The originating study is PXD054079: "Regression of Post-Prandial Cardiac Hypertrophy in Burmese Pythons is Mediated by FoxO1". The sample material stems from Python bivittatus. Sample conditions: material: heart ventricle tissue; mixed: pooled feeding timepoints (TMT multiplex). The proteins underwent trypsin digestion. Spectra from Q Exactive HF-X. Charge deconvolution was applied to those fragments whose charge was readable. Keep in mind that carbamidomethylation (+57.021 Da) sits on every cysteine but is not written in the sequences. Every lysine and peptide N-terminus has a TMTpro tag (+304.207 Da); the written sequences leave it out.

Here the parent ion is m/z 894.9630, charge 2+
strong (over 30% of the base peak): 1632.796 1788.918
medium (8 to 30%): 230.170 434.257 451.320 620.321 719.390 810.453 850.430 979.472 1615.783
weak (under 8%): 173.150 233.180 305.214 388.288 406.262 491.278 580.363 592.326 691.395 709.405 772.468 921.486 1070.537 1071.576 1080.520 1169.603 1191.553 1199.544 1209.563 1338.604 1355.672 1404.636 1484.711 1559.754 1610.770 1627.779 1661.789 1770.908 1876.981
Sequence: EGEVMETEEK [0.99]
Modifications: only the fixed ones
Theoretical neutral mass: 1787.9108 Da
Error: +0.3 ppm
Protein: 26S proteasome non-ATPase regulatory subunit 1 (PSMD1, A0A9F2WG93)
Order taken from the database: none
Explained peaks: 305.214 is whole tag; 406.262 is a1; 434.257 is b1; 451.320 is y1; 491.278 is b2; 580.363 is y2; 592.326 is a3; 620.321 is b3; 691.395 is y3-H2O; 709.405 is y3; 719.390 is b4; 810.453 is y4; 850.430 is b5; 921.486 is y5-H2O; 979.472 is b6; 1070.537 is y6; 1080.520 is b7; 1169.603 is y7; 1191.553 is b8-H2O; 1209.563 is b8; 1338.604 is b9; 1355.672 is y9; 1788.918 is precursor